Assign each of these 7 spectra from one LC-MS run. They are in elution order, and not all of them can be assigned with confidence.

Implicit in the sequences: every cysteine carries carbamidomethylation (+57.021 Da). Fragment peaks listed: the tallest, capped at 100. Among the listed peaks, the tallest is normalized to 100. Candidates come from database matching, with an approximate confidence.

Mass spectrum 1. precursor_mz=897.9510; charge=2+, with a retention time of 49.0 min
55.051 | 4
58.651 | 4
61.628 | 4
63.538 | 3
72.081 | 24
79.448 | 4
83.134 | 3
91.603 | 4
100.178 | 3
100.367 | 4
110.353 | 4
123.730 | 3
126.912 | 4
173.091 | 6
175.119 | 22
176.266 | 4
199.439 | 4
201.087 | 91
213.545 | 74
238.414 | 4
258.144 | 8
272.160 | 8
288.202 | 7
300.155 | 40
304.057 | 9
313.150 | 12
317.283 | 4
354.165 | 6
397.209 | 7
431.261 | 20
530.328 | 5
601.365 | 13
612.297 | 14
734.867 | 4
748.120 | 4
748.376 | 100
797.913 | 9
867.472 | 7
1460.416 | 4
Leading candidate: AEVPSGASTGAHEAVE(+14.02)LR - 90%
Modified residues: methylation on E16 | Error: -1.9 ppm | Protein: phosphopyruvate hydratase (CNAG_03072, J9VGV0) | Protein positions: 34-51
What each peak is:
* 72.081 = imm. V
* 173.091 = a2
* 175.119 = y1
* 201.087 = b2
* 272.160 = a3
* 288.202 = y2
* 300.155 = b3
* 313.150 = int(PSGA)
* 397.209 = b4
* 431.261 = y3
* 530.328 = y4
* 601.365 = y5
* 612.297 = b7
* 748.376 = y15 2+
* 797.913 = y16 2+
* 867.472 = y7

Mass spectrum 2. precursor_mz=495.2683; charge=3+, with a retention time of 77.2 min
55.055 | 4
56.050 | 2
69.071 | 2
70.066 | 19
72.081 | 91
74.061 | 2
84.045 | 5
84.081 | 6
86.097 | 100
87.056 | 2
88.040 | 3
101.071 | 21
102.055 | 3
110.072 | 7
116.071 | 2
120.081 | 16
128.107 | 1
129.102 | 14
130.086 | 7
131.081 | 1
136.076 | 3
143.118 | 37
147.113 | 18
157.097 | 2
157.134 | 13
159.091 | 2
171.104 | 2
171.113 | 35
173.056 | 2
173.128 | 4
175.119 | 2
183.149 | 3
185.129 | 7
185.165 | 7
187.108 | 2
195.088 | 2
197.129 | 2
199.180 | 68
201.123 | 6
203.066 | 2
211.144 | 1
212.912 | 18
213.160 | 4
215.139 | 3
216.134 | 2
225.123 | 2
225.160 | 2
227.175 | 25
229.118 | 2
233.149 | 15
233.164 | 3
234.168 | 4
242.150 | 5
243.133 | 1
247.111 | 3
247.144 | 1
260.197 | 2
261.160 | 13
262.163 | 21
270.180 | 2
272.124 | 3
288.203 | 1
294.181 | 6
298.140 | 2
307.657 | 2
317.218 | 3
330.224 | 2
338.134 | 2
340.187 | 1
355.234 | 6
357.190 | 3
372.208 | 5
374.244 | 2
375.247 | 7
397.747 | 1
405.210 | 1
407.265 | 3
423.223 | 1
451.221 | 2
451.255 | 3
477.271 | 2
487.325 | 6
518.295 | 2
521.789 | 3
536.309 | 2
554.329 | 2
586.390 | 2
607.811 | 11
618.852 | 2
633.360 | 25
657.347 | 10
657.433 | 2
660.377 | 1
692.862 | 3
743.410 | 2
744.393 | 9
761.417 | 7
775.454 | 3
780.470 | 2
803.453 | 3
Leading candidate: VAVGDFDGHVGLGIK - 99%
Modified residues: none | Error: -0.0 ppm | Protein: Small ribosomal subunit protein uS5 (CNAG_06605, J9VW40) | Protein positions: 101-115 | Cleavage: one end was not made by the enzyme
What each peak is:
* 72.081 = imm. V
* 74.061 = y1 2+
* 84.081 = imm. K-NH3
* 86.097 = imm. L/I
* 88.040 = imm. D
* 110.072 = imm. H
* 120.081 = imm. F
* 129.102 = y1-H2O
* 130.086 = y1-NH3
* 143.118 = a2
* 147.113 = y1
* 157.097 = int(VG)
* 171.113 = b2
* 173.056 = int(GD)
* 195.088 = int(GH)
* 260.197 = y2
* 270.180 = b3
* 272.124 = int(VGD)
* 317.218 = y3
* 487.325 = y5
* 521.789 = y10 2+
* 586.390 = y6
* 607.811 = y12 2+
* 657.347 = y13 2+
* 692.862 = y14 2+
* 780.470 = y8

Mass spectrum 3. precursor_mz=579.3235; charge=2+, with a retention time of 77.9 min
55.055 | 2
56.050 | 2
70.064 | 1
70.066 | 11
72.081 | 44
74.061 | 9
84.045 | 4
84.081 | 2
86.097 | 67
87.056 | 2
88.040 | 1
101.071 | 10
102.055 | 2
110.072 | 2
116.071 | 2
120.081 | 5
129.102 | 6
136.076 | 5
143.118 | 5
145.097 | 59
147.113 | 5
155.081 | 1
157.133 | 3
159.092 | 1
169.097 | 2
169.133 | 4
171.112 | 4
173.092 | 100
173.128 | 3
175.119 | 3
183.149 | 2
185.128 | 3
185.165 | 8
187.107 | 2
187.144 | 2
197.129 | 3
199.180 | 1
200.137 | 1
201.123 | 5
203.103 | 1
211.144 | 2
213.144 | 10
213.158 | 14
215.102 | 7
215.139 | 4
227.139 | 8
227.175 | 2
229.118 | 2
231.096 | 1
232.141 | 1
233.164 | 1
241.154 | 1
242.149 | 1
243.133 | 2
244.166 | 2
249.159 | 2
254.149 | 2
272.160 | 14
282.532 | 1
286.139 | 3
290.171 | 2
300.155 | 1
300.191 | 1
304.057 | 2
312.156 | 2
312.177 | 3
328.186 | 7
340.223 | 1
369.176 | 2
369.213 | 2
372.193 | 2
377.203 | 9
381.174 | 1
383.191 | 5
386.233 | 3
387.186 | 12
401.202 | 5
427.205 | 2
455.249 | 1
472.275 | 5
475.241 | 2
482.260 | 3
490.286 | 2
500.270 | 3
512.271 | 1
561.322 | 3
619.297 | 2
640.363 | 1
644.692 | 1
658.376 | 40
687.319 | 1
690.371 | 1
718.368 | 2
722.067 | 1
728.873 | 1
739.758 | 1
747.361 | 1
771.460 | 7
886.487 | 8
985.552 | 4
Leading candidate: TAVDLPALSE(+14.02)K - 90%
Modified residues: methylation on E10 | Error: -1.3 ppm | Protein: Pyruvate kinase (CNAG_01820, J9VX99) | Protein positions: 238-248
What each peak is:
* 70.066 = imm. P
* 72.081 = imm. V
* 74.061 = a1
* 84.081 = imm. K-NH3
* 86.097 = imm. L/I
* 88.040 = imm. D
* 129.102 = y1-H2O
* 143.118 = int(AV-CO)
* 145.097 = a2
* 147.113 = y1
* 155.081 = b2-H2O
* 157.133 = int(AL-CO)
* 169.097 = int(PA)
* 171.112 = int(AV)
* 173.092 = b2
* 173.128 = int(LS-CO)
* 183.149 = int(LP-CO)
* 185.128 = int(AL)
* 187.107 = int(VD-CO)
* 201.123 = int(LS)
* 203.103 = int(SE(+14.02)-CO)
* 211.144 = int(LP)
* 215.102 = int(VD)
* 229.118 = int(DL)
* 231.096 = int(SE(+14.02))
* 244.166 = a3
* 254.149 = b3-H2O
* 272.160 = b3
* 286.139 = int(AVD)
* 290.171 = y2
* 328.186 = int(VDL)
* 369.176 = b4-H2O
* 369.213 = int(PALS)
* 377.203 = y3
* 386.233 = y7 2+
* 387.186 = b4
* 472.275 = y4-H2O
* 482.260 = b5-H2O
* 490.286 = y4
* 500.270 = b5
* 512.271 = int(PALSE(+14.02))
* 561.322 = y5
* 640.363 = y6-H2O
* 658.376 = y6
* 771.460 = y7
* 886.487 = y8
* 985.552 = y9

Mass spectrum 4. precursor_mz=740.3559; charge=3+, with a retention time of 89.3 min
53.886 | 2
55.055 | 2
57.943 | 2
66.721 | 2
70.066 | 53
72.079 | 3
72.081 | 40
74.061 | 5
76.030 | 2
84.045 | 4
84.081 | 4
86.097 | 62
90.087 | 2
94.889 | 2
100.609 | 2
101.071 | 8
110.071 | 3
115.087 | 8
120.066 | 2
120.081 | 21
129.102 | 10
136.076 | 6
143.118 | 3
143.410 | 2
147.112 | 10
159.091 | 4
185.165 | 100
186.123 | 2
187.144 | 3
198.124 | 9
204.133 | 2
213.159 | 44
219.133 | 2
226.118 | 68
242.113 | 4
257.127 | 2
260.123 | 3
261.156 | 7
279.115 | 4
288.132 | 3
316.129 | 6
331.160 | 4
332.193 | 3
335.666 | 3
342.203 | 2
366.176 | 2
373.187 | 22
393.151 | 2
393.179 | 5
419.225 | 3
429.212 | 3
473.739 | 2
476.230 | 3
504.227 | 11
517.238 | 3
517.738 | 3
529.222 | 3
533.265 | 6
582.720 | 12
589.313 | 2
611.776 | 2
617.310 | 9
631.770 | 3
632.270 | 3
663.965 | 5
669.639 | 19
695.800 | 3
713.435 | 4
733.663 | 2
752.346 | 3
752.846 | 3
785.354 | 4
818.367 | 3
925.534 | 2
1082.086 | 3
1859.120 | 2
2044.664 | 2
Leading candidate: VIPQFMLQGGDFTN(+0.98)HNGTGGK - 95%
Modified residues: deamidation on N14 | Error: -0.8 ppm
What each peak is:
* 70.066 = imm. P
* 72.081 = imm. V
* 74.061 = y1 2+
* 84.045 = imm. Q-NH3
* 84.081 = imm. K-NH3
* 86.097 = imm. L/I
* 101.071 = imm. Q
* 110.071 = imm. H
* 120.081 = imm. F
* 129.102 = y1-H2O
* 147.112 = y1
* 185.165 = a2
* 186.123 = y2-H2O
* 198.124 = int(PQ-CO)
* 204.133 = y2
* 213.159 = b2
* 226.118 = int(PQ)
* 261.156 = y3
* 279.115 = int(FM)
* 335.666 = y7 2+
* 373.187 = int(PQF)
* 393.179 = y8 2+
* 419.225 = y5
* 504.227 = int(PQFM)
* 517.238 = y10 2+
* 517.738 = y10 2+ iso1
* 533.265 = y6
* 617.310 = int(PQFML)
* 631.770 = y13 2+
* 632.270 = y13 2+ iso1
* 669.639 = y19 3+
* 695.800 = y14 2+
* 752.346 = y15 2+
* 752.846 = y15 2+ iso1
* 785.354 = y8

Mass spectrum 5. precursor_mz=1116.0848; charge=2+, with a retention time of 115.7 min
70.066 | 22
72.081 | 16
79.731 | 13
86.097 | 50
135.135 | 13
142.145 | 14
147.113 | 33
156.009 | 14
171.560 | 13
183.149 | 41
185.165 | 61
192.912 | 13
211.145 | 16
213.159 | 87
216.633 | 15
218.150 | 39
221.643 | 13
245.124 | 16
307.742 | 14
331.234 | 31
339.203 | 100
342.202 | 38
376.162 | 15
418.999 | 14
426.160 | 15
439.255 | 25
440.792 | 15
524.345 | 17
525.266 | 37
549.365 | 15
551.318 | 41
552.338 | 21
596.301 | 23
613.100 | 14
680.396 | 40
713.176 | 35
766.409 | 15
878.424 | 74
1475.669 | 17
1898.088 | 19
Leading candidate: LVEPIQGEAGIFVPDDGYLAK - 99%
Modified residues: none | Error: +1.3 ppm | Protein: Ornithine aminotransferase (CNAG_05134, J9VP99) | Protein positions: 216-236 | Cleavage: one end was not made by the enzyme
What each peak is:
* 70.066 = imm. P
* 72.081 = imm. V
* 86.097 = imm. L/I
* 147.113 = y1
* 183.149 = int(PI-CO)
* 185.165 = a2
* 211.145 = int(PI)
* 213.159 = b2
* 218.150 = y2
* 331.234 = y3
* 339.203 = int(PIQ)
* 342.202 = b3
* 439.255 = b4
* 524.345 = a5
* 525.266 = int(PIQGE)
* 551.318 = y5
* 552.338 = b5
* 596.301 = int(PIQGEA)
* 680.396 = b6
* 878.424 = y8

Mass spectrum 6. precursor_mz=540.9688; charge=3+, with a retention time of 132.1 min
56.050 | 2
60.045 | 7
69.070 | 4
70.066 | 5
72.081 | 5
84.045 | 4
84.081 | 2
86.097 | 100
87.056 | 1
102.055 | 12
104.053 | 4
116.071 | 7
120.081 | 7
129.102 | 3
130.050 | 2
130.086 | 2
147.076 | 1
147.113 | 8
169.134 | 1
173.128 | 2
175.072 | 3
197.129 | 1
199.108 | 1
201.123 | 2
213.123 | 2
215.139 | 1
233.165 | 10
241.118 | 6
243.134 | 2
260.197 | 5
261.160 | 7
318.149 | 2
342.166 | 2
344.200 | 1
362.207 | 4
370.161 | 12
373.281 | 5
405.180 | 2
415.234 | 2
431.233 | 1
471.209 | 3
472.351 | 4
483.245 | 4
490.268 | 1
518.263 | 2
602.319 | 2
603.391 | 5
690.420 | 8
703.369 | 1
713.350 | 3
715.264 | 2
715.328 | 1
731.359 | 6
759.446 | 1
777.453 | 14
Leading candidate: IFTPE(+14.02)EISSMVLIK - 75%; alternatively IFTPEE(+14.02)ISSMVLIK - 10%
Same sequence; the site is what is uncertain.
Protein: Transcriptional coregulator SSA1 (SSA1, J9VZ70) | Protein positions: 111-124
What each peak is, assuming the first:
* 60.045 = imm. S
* 70.066 = imm. P
* 72.081 = imm. V
* 84.045 = imm. E-H2O
* 84.081 = imm. K-NH3
* 86.097 = imm. L/I
* 102.055 = imm. E
* 104.053 = imm. M
* 120.081 = imm. F
* 129.102 = y1-H2O
* 130.086 = y1-NH3
* 147.076 = int(SS-CO)
* 147.113 = y1
* 173.128 = int(IS-CO)
* 175.072 = int(SS)
* 199.108 = int(TP)
* 201.123 = int(IS)
* 213.123 = int(PE(+14.02)-CO)
* 215.139 = int(EI-CO)
* 233.165 = a2
* 241.118 = int(PE(+14.02))
* 243.134 = int(EI)
* 260.197 = y2
* 261.160 = b2
* 318.149 = int(SMV)
* 342.166 = int(TPE(+14.02))
* 344.200 = b3-H2O
* 362.207 = b3
* 370.161 = int(PE(+14.02)E)
* 373.281 = y3
* 405.180 = int(SSMV)
* 431.233 = int(SMVL)
* 471.209 = int(TPE(+14.02)E)
* 472.351 = y4
* 483.245 = int(PE(+14.02)EI)
* 602.319 = b5
* 603.391 = y5
* 690.420 = y6
* 703.369 = a6
* 713.350 = b6-H2O
* 731.359 = b6
* 759.446 = y7-H2O
* 777.453 = y7

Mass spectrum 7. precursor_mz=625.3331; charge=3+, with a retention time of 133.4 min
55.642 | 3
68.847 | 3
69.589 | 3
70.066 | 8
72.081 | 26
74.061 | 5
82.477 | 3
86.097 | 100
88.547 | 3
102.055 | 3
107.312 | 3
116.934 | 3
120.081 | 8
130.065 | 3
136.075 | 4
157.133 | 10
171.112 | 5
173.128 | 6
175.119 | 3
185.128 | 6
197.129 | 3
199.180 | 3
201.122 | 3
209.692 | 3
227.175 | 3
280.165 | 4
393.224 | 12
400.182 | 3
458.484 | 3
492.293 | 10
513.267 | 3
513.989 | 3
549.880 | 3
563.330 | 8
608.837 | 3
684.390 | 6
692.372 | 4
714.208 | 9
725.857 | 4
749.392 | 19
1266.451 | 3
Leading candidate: ALDNGMPVTLIGEAVFAR - 90%
Modified residues: none | Error: +0.4 ppm | Protein: 6-phosphogluconate dehydrogenase, decarboxylating (CNAG_07561, J9VI11) | Protein positions: 272-289 | Cleavage: one end was not made by the enzyme
What each peak is:
* 70.066 = imm. P
* 72.081 = imm. V
* 74.061 = imm. T
* 86.097 = imm. L/I
* 102.055 = imm. E
* 120.081 = imm. F
* 157.133 = a2
* 171.112 = int(IG)
* 173.128 = int(VT-CO)
* 175.119 = y1
* 185.128 = b2
* 197.129 = int(PV)
* 199.180 = int(LI-CO)
* 201.122 = int(VT)
* 227.175 = int(LI)
* 393.224 = y3
* 400.182 = int(LDNG)
* 492.293 = y4
* 563.330 = y5
* 692.372 = y6
* 749.392 = y7

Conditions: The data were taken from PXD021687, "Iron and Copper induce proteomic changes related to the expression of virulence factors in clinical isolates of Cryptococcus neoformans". The sample analysed here came from Cryptococcus neoformans VNI. The sample: strain: clinical isolate 2807 (VNI); material: cytoplasmic protein extract of yeast cells; medium: minimal medium. Enzyme used for proteolysis: trypsin. The data come from Q Exactive HF.